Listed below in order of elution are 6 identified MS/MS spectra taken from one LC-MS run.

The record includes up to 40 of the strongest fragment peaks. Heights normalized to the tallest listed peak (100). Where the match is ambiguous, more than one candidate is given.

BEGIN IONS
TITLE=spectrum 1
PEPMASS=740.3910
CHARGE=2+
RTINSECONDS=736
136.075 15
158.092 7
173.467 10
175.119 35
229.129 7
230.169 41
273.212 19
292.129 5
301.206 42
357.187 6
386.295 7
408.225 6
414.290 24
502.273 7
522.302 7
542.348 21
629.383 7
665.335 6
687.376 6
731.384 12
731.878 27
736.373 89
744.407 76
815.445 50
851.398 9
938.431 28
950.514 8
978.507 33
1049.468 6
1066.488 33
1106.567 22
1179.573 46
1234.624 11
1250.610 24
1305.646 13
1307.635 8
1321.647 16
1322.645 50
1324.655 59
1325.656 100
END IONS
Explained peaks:
175.119: y1 +R
502.273: y4 +QQA
665.335: y5 +Y
736.373: y6 +A
851.398: y7 +D
938.431: y8 +S
1066.488: y9 +Q
1179.573: y10 +L
301.206: b1 +[+229.1629]-A
414.290: b2 +L
542.348: b3 +Q
629.383: b4 +S
744.407: b5 +D
815.445: b6 +A
978.507: b7 +Y
1106.567: b8 +Q
1234.624: b9 +Q
158.092: y1-17
229.129: y2-17
357.187: y3-17
1049.468: y9-17
273.212: a1
386.295: a2
950.514: a7
731.384: parent-18^2
731.878: parent-17^2
292.129: YQ internal
136.075: immonium Y
230.169: cleaved tag
Putative IDs:
#1 [+229.1629]-ALQSDAYQQAR (prob. 99%)
Theoretical neutral mass: 1478.7680 Da | Backbone bonds with an ion: 10 of 10 | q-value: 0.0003 | From protein: Translocation protein SEC62 (CTHT_0038490, G0S8L3) | Protein positions: 182-192 | Protein's organism: Chaetomium thermophilum

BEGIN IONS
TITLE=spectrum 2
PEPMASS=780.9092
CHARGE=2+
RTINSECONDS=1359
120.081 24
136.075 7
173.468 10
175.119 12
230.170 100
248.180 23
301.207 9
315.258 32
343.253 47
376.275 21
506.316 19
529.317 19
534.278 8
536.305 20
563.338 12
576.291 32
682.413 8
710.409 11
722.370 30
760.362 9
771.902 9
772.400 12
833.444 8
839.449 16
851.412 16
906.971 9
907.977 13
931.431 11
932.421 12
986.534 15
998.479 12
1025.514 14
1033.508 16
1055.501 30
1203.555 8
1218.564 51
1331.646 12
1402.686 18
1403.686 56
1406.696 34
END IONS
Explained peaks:
376.275: y1 +K[+229.1629]
536.305: y2 +C[+57.0215]
722.370: y4 +GE
851.412: y5 +E
998.479: y6 +F
1055.501: y7 +G
1218.564: y8 +Y
343.253: b1 +[+229.1629]-I
506.316: b2 +Y
563.338: b3 +G
710.409: b4 +F
839.449: b5 +E
1025.514: b7 +GE
315.258: a1
682.413: a4
771.902: parent-18^2
772.400: parent-17^2
120.081: immonium F
136.075: immonium Y
230.170: cleaved tag
Putative IDs:
#1 [+229.1629]-IYGFEGEC[+57.0215]K[+229.1629] (prob. 99%)
Theoretical neutral mass: 1559.8060 Da | Backbone bonds with an ion: 7 of 8 | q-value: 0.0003 | From protein: Serine/threonine-protein phosphatase (CTHT_0028160, G0S7H5) | Protein positions: 440-448 | Protein's organism: Chaetomium thermophilum

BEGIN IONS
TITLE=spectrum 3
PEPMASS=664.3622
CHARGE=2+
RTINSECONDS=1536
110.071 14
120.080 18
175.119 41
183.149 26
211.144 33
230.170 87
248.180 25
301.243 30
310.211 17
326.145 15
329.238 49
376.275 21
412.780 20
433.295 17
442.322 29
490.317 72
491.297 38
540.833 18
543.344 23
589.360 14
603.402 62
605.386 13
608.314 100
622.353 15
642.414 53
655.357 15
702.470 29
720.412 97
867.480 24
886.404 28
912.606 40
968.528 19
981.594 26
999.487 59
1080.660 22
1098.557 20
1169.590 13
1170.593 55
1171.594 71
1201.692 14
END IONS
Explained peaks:
175.119: y1 +R
608.314: y5
886.404: y7 +YD
999.487: y8 +L
329.238: b1 +[+229.1629]-V
442.322: b2 +L
605.386: b3 +Y
720.412: b4 +D
867.480: b5 +F
968.528: b6 +T
301.243: a1
655.357: parent-18^2
120.080: immonium F
230.170: cleaved tag
Putative IDs:
#1 [+229.1629]-VLYDFTGQR (prob. 99%)
Theoretical neutral mass: 1326.7135 Da | Backbone bonds with an ion: 7 of 8 | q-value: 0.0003 | From protein: Myosin-1 (CTHT_0058670, G0SCX1) | Protein positions: 1067-1075 | Protein's organism: Chaetomium thermophilum

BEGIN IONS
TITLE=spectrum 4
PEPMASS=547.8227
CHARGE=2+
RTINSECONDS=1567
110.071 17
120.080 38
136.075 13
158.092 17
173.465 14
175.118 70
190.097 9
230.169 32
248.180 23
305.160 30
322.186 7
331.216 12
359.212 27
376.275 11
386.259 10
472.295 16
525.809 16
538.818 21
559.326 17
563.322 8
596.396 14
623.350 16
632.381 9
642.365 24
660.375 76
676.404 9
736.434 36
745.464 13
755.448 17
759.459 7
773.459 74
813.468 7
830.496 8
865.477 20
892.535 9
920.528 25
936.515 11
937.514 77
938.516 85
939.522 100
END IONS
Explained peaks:
175.118: y1 +R
322.186: y2 +F
623.350: y5 +STL
736.434: y6 +L
359.212: b1 +[+229.1629]-E
472.295: b2 +L
559.326: b3 +S
660.375: b4 +T
773.459: b5 +L
920.528: b6 +F
158.092: y1-17
305.160: y2-17
642.365: b4-18
755.448: b5-18
331.216: a1
632.381: a4
745.464: a5
892.535: a6
538.818: parent-18^2
120.080: immonium F
230.169: cleaved tag
Putative IDs:
#1 [+229.1629]-ELSTLFR (prob. 99%)
Theoretical neutral mass: 1093.6334 Da | Backbone bonds with an ion: 6 of 6 | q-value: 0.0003 | From protein: ubiquitinyl hydrolase 1 (CTHT_0016620, G0S2B2) | Protein positions: 683-689 | Protein's organism: Chaetomium thermophilum

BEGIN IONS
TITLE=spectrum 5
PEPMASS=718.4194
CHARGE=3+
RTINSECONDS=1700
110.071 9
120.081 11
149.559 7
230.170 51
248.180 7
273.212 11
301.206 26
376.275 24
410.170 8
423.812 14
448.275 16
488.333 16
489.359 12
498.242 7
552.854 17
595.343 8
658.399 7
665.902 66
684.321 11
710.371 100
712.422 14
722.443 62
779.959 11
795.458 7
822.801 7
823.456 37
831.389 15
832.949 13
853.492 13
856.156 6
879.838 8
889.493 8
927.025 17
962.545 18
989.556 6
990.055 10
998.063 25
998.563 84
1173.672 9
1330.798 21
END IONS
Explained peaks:
376.275: y1 +K[+229.1629]
489.359: y2 +L
423.812: y3^2 +K[+229.1629]
488.333: y4^2 +E
552.854: y5^2 +E
1330.798: y7 +PE
665.902: y7^2
722.443: y8^2 +I
779.959: y9^2 +D
853.492: y10^2 +F
927.025: y11^2 +F
301.206: b1 +[+229.1629]-A
448.275: b2 +F
595.343: b3 +F
710.371: b4 +D
823.456: b5 +I
832.949: b10^2
889.493: b11^2 +L
273.212: a1
795.458: a5
712.422: parent-18^3
410.170: FFD internal
120.081: immonium F
230.170: cleaved tag
Putative IDs:
#1 [+229.1629]-AFFDIPEEEK[+229.1629]LK[+229.1629] (prob. 99%)
Theoretical neutral mass: 2152.2388 Da | Backbone bonds with an ion: 10 of 11 | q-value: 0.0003 | From protein: Fe2OG dioxygenase domain-containing protein (CTHT_0058300, G0SCS9) | Protein positions: 58-69 | Protein's organism: Chaetomium thermophilum

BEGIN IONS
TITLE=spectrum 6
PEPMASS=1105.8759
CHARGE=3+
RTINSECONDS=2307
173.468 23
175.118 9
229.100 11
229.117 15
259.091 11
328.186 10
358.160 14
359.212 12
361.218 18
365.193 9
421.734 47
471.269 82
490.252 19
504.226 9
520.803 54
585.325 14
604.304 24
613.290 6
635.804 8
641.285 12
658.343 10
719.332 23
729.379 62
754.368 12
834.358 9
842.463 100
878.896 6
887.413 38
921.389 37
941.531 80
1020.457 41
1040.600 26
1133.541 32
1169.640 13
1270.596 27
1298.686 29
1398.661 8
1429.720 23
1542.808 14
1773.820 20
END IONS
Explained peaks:
175.118: y1 +R
361.218: y3 +SV
604.304: y5 +QD
719.332: y6 +D
834.358: y7 +D
921.389: y8 +S
1020.457: y9 +V
1133.541: y10 +L
1270.596: y11 +H
635.804: y11^2
1398.661: y12 +Q
1773.820: y15 +PMF
887.413: y15^2
359.212: b1 +[+229.1629]-E
490.252: b2 +M
658.343: b4 +PA
729.379: b5 +A
842.463: b6 +I
941.531: b7 +V
1040.600: b8 +V
1169.640: b9 +E
1298.686: b10 +E
1429.720: b11 +M
1542.808: b12 +I
878.896: y15-17^2
229.100: MP internal
229.117: VE internal
259.091: EE internal
328.186: VVE internal
358.160: VEE internal
504.226: PMFQ internal
641.285: PMFQH internal
754.368: PMFQHL internal
Putative IDs:
#1 [+229.1629]-EMPAAIVVEEMIPMFQHLVSDDQDSVR (prob. 99%)
Theoretical neutral mass: 3314.6188 Da | Backbone bonds with an ion: 21 of 26 | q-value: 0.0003 | From protein: Phosphatase PP2A regulatory subunit A/Splicing factor 3B subunit 1-like HEAT repeat domain-containing protein (CTHT_0026380, G0S6I9) | Protein positions: 195-221 | Protein's organism: Chaetomium thermophilum

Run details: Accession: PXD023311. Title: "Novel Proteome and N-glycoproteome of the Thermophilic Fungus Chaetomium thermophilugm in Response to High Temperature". The material is from Thermochaetoides thermophila. The study asks how the thermophilic fungus Chaetomium thermophilum adapts to high temperature. Mycelia grown for 3 days at the minimum, optimum and maximum growth temperatures (30, 50 and 55 °C) were compared by TMT-labelled quantitative proteomics and HILIC-enriched N-glycoproteomics. Sample conditions: strain: CGMCC 3.17990; material: mycelium; medium: CCM medium; time: 3 days growth; temperature: 30, 50 and 55 °C mixed in one TMT set; fraction: 17. Digest: trypsin. The spectra come from Q Exactive Plus, and fragmentation was by HCD.